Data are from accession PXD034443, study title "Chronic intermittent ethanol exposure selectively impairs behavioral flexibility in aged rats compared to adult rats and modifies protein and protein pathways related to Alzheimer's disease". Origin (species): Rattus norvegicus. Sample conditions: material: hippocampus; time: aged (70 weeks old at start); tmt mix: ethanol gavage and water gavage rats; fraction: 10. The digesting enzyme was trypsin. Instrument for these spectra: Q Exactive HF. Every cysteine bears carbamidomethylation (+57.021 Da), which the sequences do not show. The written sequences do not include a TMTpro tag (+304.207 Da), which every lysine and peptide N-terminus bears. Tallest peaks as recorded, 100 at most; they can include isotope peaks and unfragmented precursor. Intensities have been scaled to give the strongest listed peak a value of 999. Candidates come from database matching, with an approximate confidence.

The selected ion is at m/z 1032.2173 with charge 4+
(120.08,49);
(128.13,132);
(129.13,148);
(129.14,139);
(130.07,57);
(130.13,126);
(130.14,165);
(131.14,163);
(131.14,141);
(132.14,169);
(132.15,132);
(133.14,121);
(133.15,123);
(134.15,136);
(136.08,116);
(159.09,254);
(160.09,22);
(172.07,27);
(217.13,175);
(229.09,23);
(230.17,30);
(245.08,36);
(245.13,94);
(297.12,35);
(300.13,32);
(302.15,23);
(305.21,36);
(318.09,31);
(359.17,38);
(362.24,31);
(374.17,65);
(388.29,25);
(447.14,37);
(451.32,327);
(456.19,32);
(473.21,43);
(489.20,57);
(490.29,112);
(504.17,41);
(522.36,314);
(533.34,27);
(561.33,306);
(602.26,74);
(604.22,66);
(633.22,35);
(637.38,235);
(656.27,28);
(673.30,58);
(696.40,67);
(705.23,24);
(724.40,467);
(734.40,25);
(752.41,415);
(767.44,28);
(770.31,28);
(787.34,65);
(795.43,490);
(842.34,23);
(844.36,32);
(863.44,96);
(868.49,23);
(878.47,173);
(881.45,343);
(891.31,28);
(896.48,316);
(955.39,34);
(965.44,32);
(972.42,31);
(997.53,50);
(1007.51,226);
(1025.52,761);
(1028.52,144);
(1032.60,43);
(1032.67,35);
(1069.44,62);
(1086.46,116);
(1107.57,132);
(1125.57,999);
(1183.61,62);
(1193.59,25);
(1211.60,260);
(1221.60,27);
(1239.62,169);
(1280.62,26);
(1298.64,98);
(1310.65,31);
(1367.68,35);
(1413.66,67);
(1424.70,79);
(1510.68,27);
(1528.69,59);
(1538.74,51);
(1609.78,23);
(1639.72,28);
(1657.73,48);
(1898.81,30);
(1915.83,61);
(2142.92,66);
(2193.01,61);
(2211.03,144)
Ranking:
- GQAYATEWSDDESGNPFGGNEANGGANPFEDDAK (almost certain, 99%)
Mods: only the fixed ones
Calculated mass: 4124.8393 Da
Cleavages seen: 26 of 33
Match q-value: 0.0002
Protein match: Protein kinase C and casein kinase substrate in neurons protein 1 (Pacsin1, Q9Z0W5)
Organism: Rattus norvegicus
What each peak is: immonium F = 120.08; reporter = 128.13; reporter = 129.13; reporter = 129.14; reporter = 130.13; reporter = 130.14; reporter = 131.14; reporter = 131.14; reporter = 132.14; reporter = 132.15; reporter = 133.14; reporter = 133.15; reporter = 134.15; immonium Y = 136.08; immonium W = 159.09; immonium W isotope = 160.09; internal GN = 172.07; internal PF-CO = 217.13; internal GGN = 229.09; internal DE = 245.08; internal PF = 245.13; internal ANGG = 300.13; internal PFG = 302.15; tag ion = 305.21; internal SDD = 318.09; internal NPF = 359.17; b1 = 362.24; internal PFE = 374.17; internal SDDE = 447.14; y1 = 451.32; internal PFGGN = 473.21; internal PFED = 489.20; b2 = 490.29; internal WSDD = 504.17; y2 = 522.36; a3 = 533.34; b3 = 561.33; internal PFGGNE = 602.26; internal PFEDD = 604.22; y3 = 637.38; a4 = 696.40; b4 = 724.40; y4-H2O = 734.40; y4 = 752.41; a5 = 767.44; b5 = 795.43; y5-H2O = 863.44; a6 = 868.49; b6-H2O = 878.47; y5 = 881.45; b6 = 896.48; a7 = 997.53; b7-H2O = 1007.51; b7 = 1025.52; y6 = 1028.52; y7-H2O = 1107.57; y7 = 1125.57; a8 = 1183.61; b8-H2O = 1193.59; b8 = 1211.60; y8-H2O = 1221.60; y8 = 1239.62; b9-H2O = 1280.62; b9 = 1298.64; y9 = 1310.65; y10 = 1367.68; b10 = 1413.66; y11 = 1424.70; b11-H2O = 1510.68; b11 = 1528.69; y12 = 1538.74; y13 = 1609.78; b12-H2O = 1639.72; b12 = 1657.73; b15-NH3 = 1898.81; b15 = 1915.83; b17-NH3 = 2142.92; y19-H2O = 2193.01; y19 = 2211.03